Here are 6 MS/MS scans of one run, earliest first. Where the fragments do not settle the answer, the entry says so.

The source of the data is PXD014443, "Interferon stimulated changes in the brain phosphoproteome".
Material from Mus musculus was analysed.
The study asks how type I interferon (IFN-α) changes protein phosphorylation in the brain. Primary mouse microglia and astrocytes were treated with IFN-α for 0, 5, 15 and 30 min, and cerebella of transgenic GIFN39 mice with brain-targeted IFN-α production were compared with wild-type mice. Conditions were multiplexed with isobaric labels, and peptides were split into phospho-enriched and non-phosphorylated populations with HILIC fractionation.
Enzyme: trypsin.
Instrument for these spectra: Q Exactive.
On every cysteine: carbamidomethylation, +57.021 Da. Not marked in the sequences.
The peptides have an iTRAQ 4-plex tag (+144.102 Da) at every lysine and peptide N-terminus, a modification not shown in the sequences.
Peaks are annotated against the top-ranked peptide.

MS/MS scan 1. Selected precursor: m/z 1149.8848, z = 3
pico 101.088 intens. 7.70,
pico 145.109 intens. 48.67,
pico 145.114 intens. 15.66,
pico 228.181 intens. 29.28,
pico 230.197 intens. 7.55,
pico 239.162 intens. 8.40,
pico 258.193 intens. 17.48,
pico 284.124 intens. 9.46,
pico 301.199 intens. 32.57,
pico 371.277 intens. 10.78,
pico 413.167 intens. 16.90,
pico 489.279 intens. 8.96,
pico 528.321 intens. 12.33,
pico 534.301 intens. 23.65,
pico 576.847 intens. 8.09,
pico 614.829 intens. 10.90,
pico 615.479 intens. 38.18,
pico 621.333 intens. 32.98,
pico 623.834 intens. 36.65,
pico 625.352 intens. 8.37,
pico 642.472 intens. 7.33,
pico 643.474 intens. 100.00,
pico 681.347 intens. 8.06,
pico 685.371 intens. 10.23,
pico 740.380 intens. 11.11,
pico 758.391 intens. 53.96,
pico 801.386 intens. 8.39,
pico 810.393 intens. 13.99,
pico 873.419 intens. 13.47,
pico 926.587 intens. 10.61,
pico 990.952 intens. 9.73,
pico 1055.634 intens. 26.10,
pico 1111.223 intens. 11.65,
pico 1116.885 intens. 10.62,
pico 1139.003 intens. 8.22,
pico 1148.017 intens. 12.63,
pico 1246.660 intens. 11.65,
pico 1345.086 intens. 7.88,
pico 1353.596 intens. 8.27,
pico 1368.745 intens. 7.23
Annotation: {"y3": 534.30, "y4": 621.33, "y5": 758.39, "y6": 873.42, "y8": 1246.66, "y8^2": 623.83, "y9^2": 681.35, "y11^2": 810.39, "b1": 258.19, "b2": 371.28, "b3": 643.47, "b6": 926.59, "b7": 1055.63, "b7^2": 528.32, "b8^2": 576.85, "y5-H2O": 740.38, "y8-H2O^2": 614.83, "y11-H2O^2": 801.39, "y14-H3PO4^2": 990.95, "y21-H3PO4^2": 1353.60, "a1": 230.20, "a3": 615.48, "precursor-H3PO4^3": 1116.89, "PGE internal": 284.12, "PGEE internal": 413.17, "DTK internal": 489.28, "HSKQ internal": 625.35, "cleaved tag": 145.11}
Sequence: LLKPGEEPSEYT[Phospho]DEEDTKDHSKQD as its M+1 isotope
Probability correct: 70%
Lower-ranked matches: LLKPGEEPS[Phospho]EYTDEEDTKDHSKQD as its M+1 isotope (confidence 15%); LLKPGEEPSEYTDEEDT[Phospho]KDHSKQD as its M+1 isotope (confidence 10%)
The site of the modification is ambiguous.

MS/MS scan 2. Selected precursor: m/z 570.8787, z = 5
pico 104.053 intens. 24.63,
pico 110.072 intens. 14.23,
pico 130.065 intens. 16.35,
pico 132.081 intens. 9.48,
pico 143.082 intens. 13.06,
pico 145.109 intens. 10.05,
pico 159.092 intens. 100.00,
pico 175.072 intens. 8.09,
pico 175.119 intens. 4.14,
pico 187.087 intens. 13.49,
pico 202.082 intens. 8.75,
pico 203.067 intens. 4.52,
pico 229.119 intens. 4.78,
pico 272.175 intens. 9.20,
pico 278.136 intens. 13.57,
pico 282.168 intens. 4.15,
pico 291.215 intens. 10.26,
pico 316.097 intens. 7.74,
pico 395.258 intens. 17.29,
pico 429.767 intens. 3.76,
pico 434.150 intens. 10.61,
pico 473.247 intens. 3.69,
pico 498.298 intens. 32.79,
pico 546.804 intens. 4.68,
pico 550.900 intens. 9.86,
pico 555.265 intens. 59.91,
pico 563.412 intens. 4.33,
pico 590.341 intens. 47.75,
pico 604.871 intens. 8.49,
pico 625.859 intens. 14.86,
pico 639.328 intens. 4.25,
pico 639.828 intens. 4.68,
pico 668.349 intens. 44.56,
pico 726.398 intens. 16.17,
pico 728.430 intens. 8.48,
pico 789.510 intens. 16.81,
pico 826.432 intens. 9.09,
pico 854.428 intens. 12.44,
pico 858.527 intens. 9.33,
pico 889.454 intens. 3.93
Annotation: {"y1": 291.22, "y2": 563.41, "y4": 789.51, "y4^2": 395.26, "y8^2": 639.33, "b1": 282.17, "b4": 555.27, "b4^2": 278.14, "b5": 668.35, "b6": 854.43, "y5-H3PO4": 858.53, "y5-H3PO4^2": 429.77, "y6-H3PO4^2": 498.30, "y8-H3PO4^2": 590.34, "y9-H3PO4^2": 625.86, "y11-H3PO4^2": 726.40, "a6": 826.43, "DS-CO internal": 175.07, "NS internal": 202.08, "DS internal": 203.07, "DL internal": 229.12, "imm M": 104.05, "imm H": 110.07, "imm W": 159.09, "cleaved tag": 145.11, "y8^2 M+1": 639.83}
Sequence: HGTDLWIDSMNSAPSHS[Phospho]PEKK as its M+1 isotope
Probability correct: 98%
Elemental formula: C112[13C]9H190N32[15N]3O40PS

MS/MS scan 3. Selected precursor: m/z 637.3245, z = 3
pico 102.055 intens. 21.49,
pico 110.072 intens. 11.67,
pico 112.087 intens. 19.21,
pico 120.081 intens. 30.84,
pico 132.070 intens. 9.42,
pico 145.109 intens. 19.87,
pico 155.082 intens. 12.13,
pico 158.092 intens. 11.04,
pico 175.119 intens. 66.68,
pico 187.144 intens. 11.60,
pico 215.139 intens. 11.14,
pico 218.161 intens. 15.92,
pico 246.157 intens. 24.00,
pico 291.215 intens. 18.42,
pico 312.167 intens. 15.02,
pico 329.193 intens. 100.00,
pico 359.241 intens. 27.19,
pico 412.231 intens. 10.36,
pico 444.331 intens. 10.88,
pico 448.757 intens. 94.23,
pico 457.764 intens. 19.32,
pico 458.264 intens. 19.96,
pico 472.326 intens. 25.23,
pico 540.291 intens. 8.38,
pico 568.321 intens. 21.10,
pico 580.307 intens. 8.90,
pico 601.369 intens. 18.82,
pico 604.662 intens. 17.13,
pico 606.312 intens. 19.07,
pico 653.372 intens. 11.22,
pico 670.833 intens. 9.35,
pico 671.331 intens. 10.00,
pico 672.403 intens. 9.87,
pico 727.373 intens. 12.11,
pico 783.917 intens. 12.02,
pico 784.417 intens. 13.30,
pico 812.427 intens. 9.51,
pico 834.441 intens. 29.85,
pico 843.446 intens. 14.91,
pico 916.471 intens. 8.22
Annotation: {"y1": 175.12, "y3": 329.19, "b1": 246.16, "b2": 359.24, "b3": 472.33, "b4": 601.37, "b5": 672.40, "b7": 916.47, "y1-NH3": 158.09, "y3-NH3": 312.17, "y4-H2O": 412.23, "y5-H2O": 540.29, "y6-H2O": 653.37, "y8-H3PO4^2": 448.76, "y11-H3PO4^2": 606.31, "y12-H3PO4^2": 670.83, "y13-H3PO4^2": 727.37, "y14-H3PO4^2": 783.92, "a1": 218.16, "a3": 444.33, "precursor-H3PO4^3": 604.66, "PG internal": 155.08, "imm E": 102.06, "imm R-NH3": 112.09, "cleaved tag": 145.11, "y12-H3PO4^2 M+1": 671.33, "y14-H3PO4^2 M+1": 784.42}
Sequence: TLLEAEN[Deamidated]S[Phospho]RLQTPGR
Probability correct: 90%
Elemental formula: C74[13C]3H133N23[15N]O30P

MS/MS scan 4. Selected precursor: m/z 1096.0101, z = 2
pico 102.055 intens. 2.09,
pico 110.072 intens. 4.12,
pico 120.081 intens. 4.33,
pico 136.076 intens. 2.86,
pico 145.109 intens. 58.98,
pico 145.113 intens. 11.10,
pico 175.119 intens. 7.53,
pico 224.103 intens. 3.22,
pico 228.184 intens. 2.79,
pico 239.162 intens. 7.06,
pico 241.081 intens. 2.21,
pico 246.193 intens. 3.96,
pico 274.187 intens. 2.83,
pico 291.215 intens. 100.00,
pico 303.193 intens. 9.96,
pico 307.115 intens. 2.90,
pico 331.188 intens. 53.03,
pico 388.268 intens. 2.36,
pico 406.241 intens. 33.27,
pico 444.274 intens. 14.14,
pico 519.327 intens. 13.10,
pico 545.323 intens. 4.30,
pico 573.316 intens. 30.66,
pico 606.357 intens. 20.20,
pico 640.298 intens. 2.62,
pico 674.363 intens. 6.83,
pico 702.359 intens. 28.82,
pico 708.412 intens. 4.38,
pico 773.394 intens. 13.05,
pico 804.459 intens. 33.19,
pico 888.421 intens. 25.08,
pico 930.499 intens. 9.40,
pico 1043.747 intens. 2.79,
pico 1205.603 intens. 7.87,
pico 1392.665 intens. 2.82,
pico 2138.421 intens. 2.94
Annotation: {"y1": 291.22, "y2": 406.24, "y3": 519.33, "y4": 606.36, "y6": 804.46, "b1": 331.19, "b2": 444.27, "b3": 573.32, "b4": 702.36, "b5": 773.39, "b6": 888.42, "y1-NH3": 274.19, "y8-H3PO4": 930.50, "y11-H3PO4": 1205.60, "a1": 303.19, "a3": 545.32, "a4": 674.36, "imm E": 102.06, "cleaved tag": 145.11}
Sequence: WLEEADSSTGS[Phospho]PTSIDK
Probability correct: 90%
Elemental formula: C85[13C]6H144N21[15N]2O37P

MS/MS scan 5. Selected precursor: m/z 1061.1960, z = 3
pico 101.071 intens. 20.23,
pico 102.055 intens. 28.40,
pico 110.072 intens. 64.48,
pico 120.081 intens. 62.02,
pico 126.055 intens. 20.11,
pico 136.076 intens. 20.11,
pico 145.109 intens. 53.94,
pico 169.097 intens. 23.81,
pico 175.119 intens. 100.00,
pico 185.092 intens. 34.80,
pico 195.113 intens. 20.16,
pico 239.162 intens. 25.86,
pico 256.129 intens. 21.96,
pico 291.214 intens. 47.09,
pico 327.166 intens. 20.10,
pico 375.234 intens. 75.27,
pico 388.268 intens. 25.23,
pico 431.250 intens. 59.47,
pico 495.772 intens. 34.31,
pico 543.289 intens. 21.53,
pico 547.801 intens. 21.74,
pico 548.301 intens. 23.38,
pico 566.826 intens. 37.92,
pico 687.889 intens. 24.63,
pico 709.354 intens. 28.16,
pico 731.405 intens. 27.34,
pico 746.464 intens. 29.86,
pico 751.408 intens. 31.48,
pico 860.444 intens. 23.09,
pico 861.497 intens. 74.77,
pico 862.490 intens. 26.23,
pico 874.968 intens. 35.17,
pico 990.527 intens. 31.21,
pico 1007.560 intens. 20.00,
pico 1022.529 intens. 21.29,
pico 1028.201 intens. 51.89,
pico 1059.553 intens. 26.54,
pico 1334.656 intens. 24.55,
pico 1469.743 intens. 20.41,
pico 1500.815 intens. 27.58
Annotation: {"y1": 175.12, "y3": 375.23, "y6": 731.41, "y7": 860.44, "y8^2": 566.83, "y10^2": 687.89, "b4": 746.46, "b5": 861.50, "b5^2": 431.25, "b6": 990.53, "b6^2": 495.77, "b9": 1334.66, "y12-H3PO4": 1500.82, "y14-H3PO4^2": 874.97, "b7-H2O": 1059.55, "b10-H2O^2": 709.35, "precursor-H3PO4^3": 1028.20, "imm Q": 101.07, "imm E": 102.06, "imm F": 120.08, "cleaved tag": 145.11}
Sequence: KSLEDESQETFGS[Phospho]LEKENLESLR as its M+1 isotope
Probability correct: 50%
Lower-ranked matches: KSLEDESQET[Phospho]FGSLEKENLESLR as its M+1 isotope (confidence 40%); KSLEDES[Phospho]QETFGSLEKENLESLR as its M+1 isotope (confidence 5%)
The site of the modification is ambiguous.

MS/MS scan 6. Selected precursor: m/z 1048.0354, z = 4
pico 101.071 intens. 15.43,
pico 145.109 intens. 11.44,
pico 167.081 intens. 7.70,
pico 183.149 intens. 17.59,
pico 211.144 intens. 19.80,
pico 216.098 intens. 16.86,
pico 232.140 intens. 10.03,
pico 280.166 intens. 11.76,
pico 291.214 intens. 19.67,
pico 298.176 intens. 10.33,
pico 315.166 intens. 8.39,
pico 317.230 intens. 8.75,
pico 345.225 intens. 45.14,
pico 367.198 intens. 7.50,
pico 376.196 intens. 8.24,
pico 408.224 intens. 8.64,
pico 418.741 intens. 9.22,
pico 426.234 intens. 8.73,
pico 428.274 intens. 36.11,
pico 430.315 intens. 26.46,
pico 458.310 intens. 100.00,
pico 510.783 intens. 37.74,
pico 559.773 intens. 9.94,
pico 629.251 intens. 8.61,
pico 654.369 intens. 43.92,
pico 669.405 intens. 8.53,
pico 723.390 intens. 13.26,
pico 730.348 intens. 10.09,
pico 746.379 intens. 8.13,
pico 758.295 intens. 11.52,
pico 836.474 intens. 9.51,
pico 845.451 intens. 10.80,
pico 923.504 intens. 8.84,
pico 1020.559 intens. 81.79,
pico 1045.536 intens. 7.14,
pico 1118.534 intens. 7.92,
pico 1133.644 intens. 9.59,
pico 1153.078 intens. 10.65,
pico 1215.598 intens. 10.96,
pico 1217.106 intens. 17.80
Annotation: {"y1": 291.21, "y2": 428.27, "y4": 654.37, "y8": 1118.53, "y8^2": 559.77, "b1": 232.14, "b2": 345.23, "b3": 458.31, "b5": 669.41, "b10": 1215.60, "b18^2": 1153.08, "b19^2": 1217.11, "y5-H3PO4": 723.39, "y6-H3PO4": 836.47, "y6-H3PO4^2": 418.74, "y7-H3PO4": 923.50, "y8-H3PO4": 1020.56, "y8-H3PO4^2": 510.78, "y9-H3PO4": 1133.64, "a2": 317.23, "a3": 430.32, "LP-CO internal": 183.15, "LP internal": 211.14, "SQ internal": 216.10, "PLS-H2O internal": 280.17, "PLS internal": 298.18, "SQV internal": 315.17, "QPLS internal": 426.23, "PNSSQD internal": 629.25, "imm Q": 101.07, "cleaved tag": 145.11}
Sequence: SLLPNSSQDELMEVEKSEQPLSQVLPSLS[Phospho]PEHK as its M+1 isotope
Probability correct: 90%
Elemental formula: C170[13C]9H296N44[15N]3O63PS